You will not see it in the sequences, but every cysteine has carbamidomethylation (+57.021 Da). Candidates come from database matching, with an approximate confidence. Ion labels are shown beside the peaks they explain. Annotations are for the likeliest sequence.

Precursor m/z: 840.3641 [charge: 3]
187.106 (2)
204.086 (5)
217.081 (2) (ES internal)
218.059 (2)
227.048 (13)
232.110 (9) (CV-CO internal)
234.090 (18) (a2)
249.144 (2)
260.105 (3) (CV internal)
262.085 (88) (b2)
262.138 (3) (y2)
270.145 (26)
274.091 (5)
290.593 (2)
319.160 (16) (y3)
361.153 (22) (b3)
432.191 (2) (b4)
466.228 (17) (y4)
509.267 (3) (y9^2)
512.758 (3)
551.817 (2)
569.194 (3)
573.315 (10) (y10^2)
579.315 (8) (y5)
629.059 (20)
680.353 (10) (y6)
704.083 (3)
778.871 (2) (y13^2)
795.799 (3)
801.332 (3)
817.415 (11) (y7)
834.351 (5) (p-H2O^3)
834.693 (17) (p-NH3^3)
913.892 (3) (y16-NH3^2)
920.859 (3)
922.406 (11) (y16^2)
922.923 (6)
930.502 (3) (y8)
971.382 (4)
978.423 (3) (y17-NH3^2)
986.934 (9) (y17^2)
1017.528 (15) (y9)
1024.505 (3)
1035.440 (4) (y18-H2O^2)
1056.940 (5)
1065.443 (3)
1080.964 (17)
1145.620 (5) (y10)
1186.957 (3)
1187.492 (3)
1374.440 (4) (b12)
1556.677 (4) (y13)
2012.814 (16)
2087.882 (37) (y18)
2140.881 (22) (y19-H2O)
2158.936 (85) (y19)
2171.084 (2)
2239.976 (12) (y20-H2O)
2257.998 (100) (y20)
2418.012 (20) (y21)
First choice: TCVADESAENCDKSLHTLFGDK, carrying a sodium ion in place of a proton (+21.982 Da) at an undetermined site
Est. probability: 0.90
Source protein: Albumin (ALB, P02768) | Location: 76-97 | Observed mass: 2518.070 Da

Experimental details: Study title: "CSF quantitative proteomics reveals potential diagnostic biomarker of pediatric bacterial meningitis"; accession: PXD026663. In terms of species, the sample is from Homo sapiens. Sample details: material: cerebrospinal fluid. The peptides result from digestion with trypsin. Which instrument? Q Exactive. These are deconvoluted peaks, so an ion of higher charge, the precursor included, can appear at its 1+ m/z.